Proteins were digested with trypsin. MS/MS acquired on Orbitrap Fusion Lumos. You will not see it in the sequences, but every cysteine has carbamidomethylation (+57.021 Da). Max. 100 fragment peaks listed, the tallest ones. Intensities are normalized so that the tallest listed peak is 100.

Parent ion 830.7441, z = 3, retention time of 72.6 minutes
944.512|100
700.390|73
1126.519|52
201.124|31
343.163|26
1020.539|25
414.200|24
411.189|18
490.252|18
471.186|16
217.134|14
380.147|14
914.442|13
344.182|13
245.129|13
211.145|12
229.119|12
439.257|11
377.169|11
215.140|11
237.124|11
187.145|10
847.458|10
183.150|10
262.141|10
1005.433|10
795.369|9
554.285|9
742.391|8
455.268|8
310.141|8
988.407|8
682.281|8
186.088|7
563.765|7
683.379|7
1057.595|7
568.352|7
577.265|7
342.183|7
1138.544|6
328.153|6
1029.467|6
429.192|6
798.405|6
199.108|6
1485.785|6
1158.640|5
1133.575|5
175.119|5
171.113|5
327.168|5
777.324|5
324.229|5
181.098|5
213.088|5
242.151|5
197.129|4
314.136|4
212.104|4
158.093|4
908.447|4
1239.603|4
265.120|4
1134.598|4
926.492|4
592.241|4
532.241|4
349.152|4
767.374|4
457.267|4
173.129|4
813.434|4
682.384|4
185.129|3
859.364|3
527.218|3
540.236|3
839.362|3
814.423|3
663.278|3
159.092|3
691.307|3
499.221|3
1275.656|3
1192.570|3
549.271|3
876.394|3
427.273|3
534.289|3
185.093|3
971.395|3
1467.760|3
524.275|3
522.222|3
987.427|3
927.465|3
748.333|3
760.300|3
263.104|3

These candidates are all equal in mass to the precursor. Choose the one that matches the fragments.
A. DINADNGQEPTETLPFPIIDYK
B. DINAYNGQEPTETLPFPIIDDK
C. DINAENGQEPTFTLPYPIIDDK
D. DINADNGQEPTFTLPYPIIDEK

Option B.

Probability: 0.99
Ion assignments:
158.093	internal NA-CO
171.113	internal PT-CO
181.098	internal PT-H2O
183.150	internal LP-CO
186.088	internal NA
187.145	internal TL-CO
197.129	internal TL-H2O
199.108	internal PT
201.124	a2
211.145	internal LP
215.140	internal TL
217.134	internal PF-CO
229.119	b2
245.129	internal PF
262.141	y2
310.141	internal EPT-H2O
324.229	internal PII
328.153	internal EPT
342.183	y6-NH3++
343.163	b3
344.182	internal ETL
349.152	internal NAY
377.169	y3
414.200	b4
439.257	internal PIID
455.268	internal LPFP
490.252	y4
549.271	a5
554.285	internal PIIDD
568.352	internal PFPII
577.265	b5
682.384	y6-H2O
683.379	internal PFPIID
691.307	b6
700.390	y6
748.333	b7
847.458	y7
859.364	b8-NH3
876.394	b8
944.512	y8
987.427	b9-H2O
988.407	b9-NH3
1005.433	b9
1057.595	y9
1158.640	y10
1485.785	y13